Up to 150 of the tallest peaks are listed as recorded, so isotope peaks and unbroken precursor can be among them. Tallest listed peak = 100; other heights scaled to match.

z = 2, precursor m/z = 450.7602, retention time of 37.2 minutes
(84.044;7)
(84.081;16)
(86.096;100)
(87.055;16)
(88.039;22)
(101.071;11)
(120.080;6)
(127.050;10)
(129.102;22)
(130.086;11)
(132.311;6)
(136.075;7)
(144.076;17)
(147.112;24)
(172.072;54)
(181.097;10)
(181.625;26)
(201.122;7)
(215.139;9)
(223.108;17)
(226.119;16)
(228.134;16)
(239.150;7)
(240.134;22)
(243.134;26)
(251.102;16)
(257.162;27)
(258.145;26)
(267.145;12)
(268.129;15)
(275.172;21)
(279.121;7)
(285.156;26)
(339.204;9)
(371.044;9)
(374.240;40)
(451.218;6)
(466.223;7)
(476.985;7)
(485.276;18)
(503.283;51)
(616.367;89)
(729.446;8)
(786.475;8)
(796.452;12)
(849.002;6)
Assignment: NGLLEVQK
Posterior probability: 0.99
Chemical formula: C39H69N11O13 | Calculated monoisotopic mass: 899.5076 Da | Bonds covered: 7 of 7 | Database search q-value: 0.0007 | Order not fixed by the main ion series: none
Assignments:
imm E-H2O	84.044
imm K-NH3	84.081
imm L/I	86.096
a1	87.055
imm Q	101.071
y1-H2O	129.102
y1-NH3	130.086
a2	144.076
y1	147.112
b2	172.072
internal LE-CO	215.139
internal VQ	228.134
internal LE	243.134
a3	257.162
y2-NH3	258.145
b3-H2O	267.145
b3-NH3	268.129
y2	275.172
b3	285.156
y3	374.240
y4-H2O	485.276
y4	503.283
y5	616.367
y6	729.446
y7	786.475

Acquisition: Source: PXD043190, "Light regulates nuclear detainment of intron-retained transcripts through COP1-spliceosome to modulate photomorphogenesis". The specimen is from Arabidopsis thaliana. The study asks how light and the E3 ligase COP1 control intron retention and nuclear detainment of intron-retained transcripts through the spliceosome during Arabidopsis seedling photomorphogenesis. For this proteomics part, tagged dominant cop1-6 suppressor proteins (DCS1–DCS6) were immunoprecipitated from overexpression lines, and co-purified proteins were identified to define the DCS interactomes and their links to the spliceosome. Conditions of this sample: genotype: DCS2 overexpression (YFP tag); treatment: immunoprecipitation bait DCS2 (YFP tag). Enzymatic digestion was performed using trypsin. Which instrument and fragmentation? Orbitrap Fusion and HCD.